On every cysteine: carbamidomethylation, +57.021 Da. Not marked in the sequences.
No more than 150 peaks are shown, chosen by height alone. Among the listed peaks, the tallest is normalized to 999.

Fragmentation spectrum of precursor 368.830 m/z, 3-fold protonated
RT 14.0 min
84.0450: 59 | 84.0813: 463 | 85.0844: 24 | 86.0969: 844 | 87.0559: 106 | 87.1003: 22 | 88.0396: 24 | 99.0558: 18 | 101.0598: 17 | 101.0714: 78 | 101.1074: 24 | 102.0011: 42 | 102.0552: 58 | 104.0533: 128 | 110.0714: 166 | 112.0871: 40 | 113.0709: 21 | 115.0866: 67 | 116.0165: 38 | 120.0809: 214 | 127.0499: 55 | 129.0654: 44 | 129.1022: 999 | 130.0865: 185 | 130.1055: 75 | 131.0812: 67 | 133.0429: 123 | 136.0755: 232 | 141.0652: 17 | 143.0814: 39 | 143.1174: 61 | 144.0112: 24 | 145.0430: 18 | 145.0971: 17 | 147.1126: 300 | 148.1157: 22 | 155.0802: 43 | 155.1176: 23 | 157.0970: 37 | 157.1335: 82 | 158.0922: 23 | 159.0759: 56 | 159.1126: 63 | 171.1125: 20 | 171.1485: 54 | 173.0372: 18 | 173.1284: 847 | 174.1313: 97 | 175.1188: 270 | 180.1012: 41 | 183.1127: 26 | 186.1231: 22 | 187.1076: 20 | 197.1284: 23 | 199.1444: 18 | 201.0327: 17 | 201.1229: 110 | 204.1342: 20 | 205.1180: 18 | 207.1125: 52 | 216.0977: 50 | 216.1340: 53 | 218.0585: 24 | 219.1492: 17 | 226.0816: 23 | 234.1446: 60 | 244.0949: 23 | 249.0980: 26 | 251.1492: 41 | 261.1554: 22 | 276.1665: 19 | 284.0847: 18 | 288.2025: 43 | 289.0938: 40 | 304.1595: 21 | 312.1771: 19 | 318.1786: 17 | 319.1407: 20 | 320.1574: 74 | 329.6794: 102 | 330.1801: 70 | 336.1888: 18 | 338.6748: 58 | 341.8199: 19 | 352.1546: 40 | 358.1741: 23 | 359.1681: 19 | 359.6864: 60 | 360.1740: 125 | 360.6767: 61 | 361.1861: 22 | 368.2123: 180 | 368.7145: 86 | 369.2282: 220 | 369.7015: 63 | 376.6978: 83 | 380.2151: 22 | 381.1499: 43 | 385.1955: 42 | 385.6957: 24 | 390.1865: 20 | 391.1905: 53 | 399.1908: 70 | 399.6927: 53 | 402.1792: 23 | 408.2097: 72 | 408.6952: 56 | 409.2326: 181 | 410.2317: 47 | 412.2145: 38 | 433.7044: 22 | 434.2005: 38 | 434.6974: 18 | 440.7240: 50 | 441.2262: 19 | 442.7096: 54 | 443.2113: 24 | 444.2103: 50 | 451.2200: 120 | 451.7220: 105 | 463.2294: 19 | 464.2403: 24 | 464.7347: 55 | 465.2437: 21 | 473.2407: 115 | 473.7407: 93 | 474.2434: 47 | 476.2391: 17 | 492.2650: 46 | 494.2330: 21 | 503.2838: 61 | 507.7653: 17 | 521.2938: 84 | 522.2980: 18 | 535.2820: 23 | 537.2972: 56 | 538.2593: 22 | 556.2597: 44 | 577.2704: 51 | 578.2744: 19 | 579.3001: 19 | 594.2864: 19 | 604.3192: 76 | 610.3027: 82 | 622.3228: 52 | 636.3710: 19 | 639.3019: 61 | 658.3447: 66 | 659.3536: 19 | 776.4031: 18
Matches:
* CGALM(+15.99)M(+15.99)PHR - 0.99
Modifications: oxidation on M5 and oxidation on M6; Chemical formula: C43H73N15O13S3; Calculated monoisotopic mass: 1103.4674 Da; Explained intensity: 21%; Backbone bonds with an ion: 7 of 8; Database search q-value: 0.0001; Residues whose order the peaks leave open: C1-G2
Peak assignments: 86.10 -> immonium L/I, 87.10 -> immonium L/I 13C, 104.05 -> immonium M, 110.07 -> immonium H, 112.09 -> immonium R-NH3, 133.04 -> a1, 158.09 -> y1-NH3, 175.12 -> y1, 205.12 -> y3(2+), 218.06 -> b2, 289.09 -> b3, 312.18 -> y2, 352.15 -> y5(2+), 376.70 -> y6-CH4SO(2+), 402.18 -> b4, 408.70 -> y6(2+), 409.23 -> y3, 410.23 -> y3 13C, 412.21 -> y7-CH4SO(2+), 444.21 -> y7(2+), 492.27 -> y4-CH4SO, 556.26 -> y4, 639.30 -> y5-CH4SO

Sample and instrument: Digestion protease: trypsin.